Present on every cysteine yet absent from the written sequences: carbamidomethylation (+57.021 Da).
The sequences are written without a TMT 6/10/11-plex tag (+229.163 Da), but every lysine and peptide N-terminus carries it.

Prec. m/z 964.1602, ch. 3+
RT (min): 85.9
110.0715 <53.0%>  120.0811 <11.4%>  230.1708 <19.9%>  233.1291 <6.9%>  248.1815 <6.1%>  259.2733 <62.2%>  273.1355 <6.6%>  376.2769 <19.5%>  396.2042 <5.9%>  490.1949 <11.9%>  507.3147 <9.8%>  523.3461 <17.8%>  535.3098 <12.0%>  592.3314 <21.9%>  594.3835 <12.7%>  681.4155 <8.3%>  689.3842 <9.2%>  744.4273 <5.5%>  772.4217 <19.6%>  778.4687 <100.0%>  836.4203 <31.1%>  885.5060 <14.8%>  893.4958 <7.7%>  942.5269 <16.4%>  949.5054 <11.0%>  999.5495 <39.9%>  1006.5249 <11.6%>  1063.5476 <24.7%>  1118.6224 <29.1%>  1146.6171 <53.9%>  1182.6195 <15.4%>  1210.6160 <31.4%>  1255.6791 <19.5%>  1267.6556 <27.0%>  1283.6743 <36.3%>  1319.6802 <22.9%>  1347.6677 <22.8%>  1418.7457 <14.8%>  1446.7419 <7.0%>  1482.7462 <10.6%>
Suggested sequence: TGFGPM[Oxidation]LGGFHYLPYNDPSAFK [almost certain]
Chemical formula: C131[13C]8H198N28[15N]2O35S | Mass error: +0.8 ppm | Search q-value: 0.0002 | Taxon: Bacillus subtilis | Order not fixed by the main ion series: T1-F3, Y12-L13, P14-N16
Fragment ions: {"y5": 778.4687, "b10-64": 1146.6171, "immonium H": 110.0715, "b9-64": 999.5495, "b11-64": 1283.6743, "b10": 1210.6160, "b6": 836.4203, "y9": 1267.6556, "b9": 1063.5476, "a11": 1319.6802, "b11": 1347.6677, "b4": 592.3314, "tag ion": 230.1708, "b6-64": 772.4217, "y1": 376.2769, "y2": 523.3461, "b8-64": 942.5269, "a10": 1182.6195, "b7-64": 885.5060, "y3": 594.3835, "b3": 535.3098, "internal PYND": 490.1949, "b8": 1006.5249, "immonium F": 120.0811, "b7": 949.5054, "a3": 507.3147, "b5": 689.3842, "y4": 681.4155, "y6": 893.4958, "b12-64": 1446.7419}

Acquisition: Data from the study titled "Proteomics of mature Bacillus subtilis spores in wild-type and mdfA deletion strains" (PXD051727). The sample was prepared from Bacillus subtilis PY79. Sample conditions: strain: PY79; material: mature spores; extract: high pH reversed-phase peptide fraction; fraction: 7. Proteins were cut into peptides with trypsin. Source instrument: Orbitrap Fusion.